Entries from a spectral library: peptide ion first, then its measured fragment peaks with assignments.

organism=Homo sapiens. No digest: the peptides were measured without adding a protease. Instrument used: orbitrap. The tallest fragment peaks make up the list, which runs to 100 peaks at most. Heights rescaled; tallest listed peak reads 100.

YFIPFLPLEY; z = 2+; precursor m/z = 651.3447
110.072	26	?
115.087	4	?
119.049	5	?
120.081	47	imm F
129.102	74	?
136.076	100	imm Y
143.118	4	?
149.074	8	?
165.055	27	?
175.119	7	?
182.081	46	y1+
183.149	48	?
185.092	4	?
187.144	18	?
190.051	4	?
195.113	5	?
197.129	7	?
203.081	6	?
211.144	46	?
215.139	10	?
217.134	38	?
223.156	4	?
227.034	7	?
228.171	4	?
233.165	6	?
239.151	4	?
240.134	8	?
243.134	11	?
244.093	4	?
245.129	67	?
247.108	21	?
251.151	5	?
260.107	15	?
261.160	6	?
277.155	2	?
283.144	68	a2+
286.103	4	?
293.113	46	y2-H2O+
300.119	4	?
304.114	4	?
310.140	3	?
311.124	5	y2+
311.139	37	b2+
324.228	3	int LPL
330.218	5	?
340.187	31	int PLE
351.206	4	?
358.213	44	int FIP
371.240	8	?
379.202	6	?
383.156	3	?
408.192	6	?
424.223	6	b3+
443.302	3	?
445.291	3	?
455.265	5	int PFLP
471.296	4	int IPFL
477.286	3	?
492.286	3	?
493.281	8	a4+
503.250	3	y4-H2O+
521.275	10	b4+
526.270	3	?
540.357	6	?
555.260	4	?
557.386	2	?
568.349	4	int PFLPL
630.321	5	?
639.430	7	?
640.350	9	a5+
668.343	15	b5+
745.348	3	?
745.374	5	?
752.515	7	?
753.432	3	a6+
769.538	5	?
781.429	4	b6+
788.474	3	?
789.973	2	?
817.420	3	?
823.469	2	?
828.179	2	?
846.566	2	?
864.580	2	?
874.390	3	?
889.576	6	?
906.599	8	?
908.433	3	?
919.528	4	?
983.563	3	?
1166.630	2	?
1179.378	5	?
1185.612	5	?
1207.764	10	?
1254.687	3	?
1324.165	3	?
1336.804	16	?
1464.903	13	?
1593.959	6	?
2466.260	12	?
Confidence: near certain

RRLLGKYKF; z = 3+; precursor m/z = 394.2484
110.071	5	?
112.087	3	imm R-NH3
115.087	2	?
119.049	3	?
120.081	82	imm F
129.102	100	?
130.086	2	?
131.049	2	?
132.102	4	?
136.062	2	?
136.076	46	imm Y
147.113	2	?
149.060	2	?
157.108	7	b2++
166.086	31	y1+
170.129	3	?
173.056	2	?
175.119	1	?
181.097	2	?
185.103	2	?
186.078	1	?
186.123	7	int GK
193.032	1	?
199.653	2	?
203.081	5	?
223.108	1	?
224.750	1	?
226.671	1	?
227.031	4	?
227.039	1	?
229.649	2	?
237.135	2	?
239.150	2	?
247.144	3	?
253.107	2	?
253.143	3	?
254.161	4	?
256.195	2	?
257.129	4	?
262.720	1	?
279.157	3	?
280.202	1	?
292.166	5	int KY
294.181	4	y2+
296.183	3	b2-NH3+
298.702	2	b5++
307.107	2	?
307.216	11	?
310.176	3	?
339.557	2	?
354.754	5	?
356.876	2	?
358.232	4	?
362.258	4	?
381.272	7	?
409.267	10	b3-NH3+
436.269	1	?
444.282	6	b7++
458.290	3	?
466.792	2	?
472.324	2	?
478.311	2	?
486.286	7	?
494.356	3	?
499.819	2	b8-NH3++
508.827	3	?
522.351	8	b4-NH3+
537.351	2	?
551.374	3	?
554.378	2	?
579.373	14	b5-NH3+
596.399	9	b5+
599.368	2	?
613.425	4	?
625.398	2	?
665.447	6	?
673.409	7	?
690.440	4	?
707.468	25	b6-NH3+
724.495	66	b6+
786.494	11	?
800.514	3	?
842.537	21	?
852.521	12	?
859.565	62	?
869.546	25	b7-H2O+
903.464	5	?
904.570	17	?
970.632	6	?
1015.650	62	b8+
1033.664	36	?
1117.697	14	?
1134.724	9	?
1179.456	4	?
1179.555	3	?
1180.732	7	precursor+
1226.296	2	?
Confidence: near certain